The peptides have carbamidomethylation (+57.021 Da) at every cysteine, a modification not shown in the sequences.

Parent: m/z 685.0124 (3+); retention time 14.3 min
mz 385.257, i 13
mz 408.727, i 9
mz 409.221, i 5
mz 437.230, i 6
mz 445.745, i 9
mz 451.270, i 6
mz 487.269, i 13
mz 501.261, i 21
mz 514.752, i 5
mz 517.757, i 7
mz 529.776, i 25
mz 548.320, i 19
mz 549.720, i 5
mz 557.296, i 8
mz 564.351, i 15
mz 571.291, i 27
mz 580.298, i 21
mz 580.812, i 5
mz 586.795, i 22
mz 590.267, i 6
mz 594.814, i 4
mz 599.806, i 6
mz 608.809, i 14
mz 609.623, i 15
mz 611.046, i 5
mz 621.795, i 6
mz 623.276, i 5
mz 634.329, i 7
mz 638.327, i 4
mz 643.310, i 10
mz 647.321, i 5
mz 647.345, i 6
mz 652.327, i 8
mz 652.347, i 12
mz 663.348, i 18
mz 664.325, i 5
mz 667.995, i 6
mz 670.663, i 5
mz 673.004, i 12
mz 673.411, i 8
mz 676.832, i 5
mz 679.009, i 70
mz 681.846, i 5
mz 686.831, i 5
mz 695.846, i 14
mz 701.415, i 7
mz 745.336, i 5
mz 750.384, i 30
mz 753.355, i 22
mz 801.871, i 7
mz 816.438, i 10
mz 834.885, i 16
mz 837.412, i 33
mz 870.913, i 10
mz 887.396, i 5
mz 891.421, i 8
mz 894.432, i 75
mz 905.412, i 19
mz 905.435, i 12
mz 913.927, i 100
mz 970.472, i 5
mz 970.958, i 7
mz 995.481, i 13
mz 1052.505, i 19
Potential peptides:
- LISHLHDGQGTGSSDYIPR (0.99)
Share of listed intensity explained: 77% | Observed mass: 2052.015 Da | Order not shown by the fragments: S3-H4, P18-R19
Explained peaks:
| m/z | ion |
|---|---|
| 385.26 | y3 |
| 408.73 | b7^2+ |
| 437.23 | b8^2+ |
| 451.27 | b4 |
| 501.26 | b9^2+ |
| 517.76 | y10-H2O^2+ |
| 529.78 | b10^2+ |
| 548.32 | y4 |
| 564.35 | b5 |
| 571.29 | b11-H2O^2+ |
| 580.30 | b11^2+ |
| 599.81 | b12-H2O^2+ |
| 608.81 | b12^2+ |
| 609.62 | y17^3+ |
| 643.31 | b13-H2O^2+ |
| 652.33 | b13^2+ |
| 663.35 | y5 |
| 679.01 | prec-H2O^3+ |
| 686.83 | b14-H2O^2+ |
| 695.85 | b14^2+ |
| 701.42 | b6 |
| 745.34 | y14^2+ |
| 750.38 | y6 |
| 753.36 | b15^2+ |
| 801.87 | y15^2+ |
| 816.44 | b7 |
| 834.89 | b16^2+ |
| 837.41 | y7 |
| 891.42 | b17^2+ |
| 894.43 | y8 |
| 905.41 | y17-NH3^2+ |
| 913.93 | y17^2+ |
| 970.47 | y18^2+ |
| 995.48 | y9 |
| 1052.51 | y10 |

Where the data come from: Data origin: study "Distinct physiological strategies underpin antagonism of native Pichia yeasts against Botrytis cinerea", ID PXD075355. The study covers Pichia kudriavzevii and Pichia kluyveri. Recorded for this sample: material: cells from culture; treatment: mono-culture. For digestion, trypsin was used. The instrument in this experiment was timsTOF Pro.